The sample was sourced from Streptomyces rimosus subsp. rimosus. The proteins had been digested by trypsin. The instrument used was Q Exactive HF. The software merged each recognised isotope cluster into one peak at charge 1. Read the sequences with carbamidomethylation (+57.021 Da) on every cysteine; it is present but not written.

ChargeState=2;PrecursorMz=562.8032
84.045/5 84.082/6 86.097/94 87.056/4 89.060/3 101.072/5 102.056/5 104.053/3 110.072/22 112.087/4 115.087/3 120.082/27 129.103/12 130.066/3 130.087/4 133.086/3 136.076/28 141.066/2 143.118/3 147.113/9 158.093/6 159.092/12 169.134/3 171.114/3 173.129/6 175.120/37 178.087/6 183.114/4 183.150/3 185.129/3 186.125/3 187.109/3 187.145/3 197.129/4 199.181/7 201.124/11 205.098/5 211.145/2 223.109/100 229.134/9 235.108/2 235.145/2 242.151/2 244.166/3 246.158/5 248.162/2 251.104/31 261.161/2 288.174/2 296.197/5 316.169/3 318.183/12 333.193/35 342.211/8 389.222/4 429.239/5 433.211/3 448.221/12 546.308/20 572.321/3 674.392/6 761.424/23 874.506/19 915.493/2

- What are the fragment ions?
    147.113 y1
  333.193 y2
  448.221 y3
  674.392 y5
  761.424 y6
  874.506 y7
  251.104 b2
  129.103 y1-H2O
  130.087 y1-NH3
  316.169 y2-NH3
  433.211 b4-H2O
  223.109 a2
  173.129 internal LS-CO
  183.114 internal LS-H2O
  201.124 internal LS
  429.239 internal SLLD
  84.082 Imm-K-NH3
  86.097 Imm-L/I
  136.076 Imm-Y
  159.092 Imm-W

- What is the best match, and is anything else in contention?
  SYLSLLDWK
How sure: 99%

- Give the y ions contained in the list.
  y1, y2, y3, y5, y6 and y7.

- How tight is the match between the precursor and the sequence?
  Theory gives m/z 562.8030; the error is then +0.4 ppm.